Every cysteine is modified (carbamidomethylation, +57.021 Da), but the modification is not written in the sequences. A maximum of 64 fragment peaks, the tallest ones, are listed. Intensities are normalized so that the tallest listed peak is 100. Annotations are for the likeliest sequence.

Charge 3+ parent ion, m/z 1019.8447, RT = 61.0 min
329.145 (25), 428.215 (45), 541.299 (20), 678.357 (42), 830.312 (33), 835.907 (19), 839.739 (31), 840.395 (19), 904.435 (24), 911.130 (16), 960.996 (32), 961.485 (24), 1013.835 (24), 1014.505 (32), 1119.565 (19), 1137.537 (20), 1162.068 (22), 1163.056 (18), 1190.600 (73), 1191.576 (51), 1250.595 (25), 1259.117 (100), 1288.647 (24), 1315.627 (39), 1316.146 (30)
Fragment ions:
y11 1288.647
y15++ 835.907
y16++ 904.435
y17++ 960.996
y21++ 1162.068
y22++ 1190.600
y23++ 1259.117
b4 329.145
b5 428.215
b6 541.299
b7 678.357
b12 1137.537
y23-NH3++ 1250.595
b12-H2O 1119.565
prec-H2O+++ 1013.835
Top hit: AGAEVIHGSLSDIHTSGHGGQEEQKLMLR, probability 0.90
Mass error: +0.8 ppm
Bond coverage: 9 of 28
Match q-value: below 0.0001
From protein: Ribonuclease J (rnj, A0ABM5LVU7)
Measured neutral mass: 3056.512 Da
Residues the ladder does not order: A1-E4, S9-D12, T15-H18, G19-R29

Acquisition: Derived from Bacillus atrophaeus ATCC 9372. Sample conditions: strain: ATCC 9372; material: spores; extract: SDS-PAGE single band, trypsin digest. The proteins underwent trypsin digestion. Instrument for these spectra: Q Exactive HF.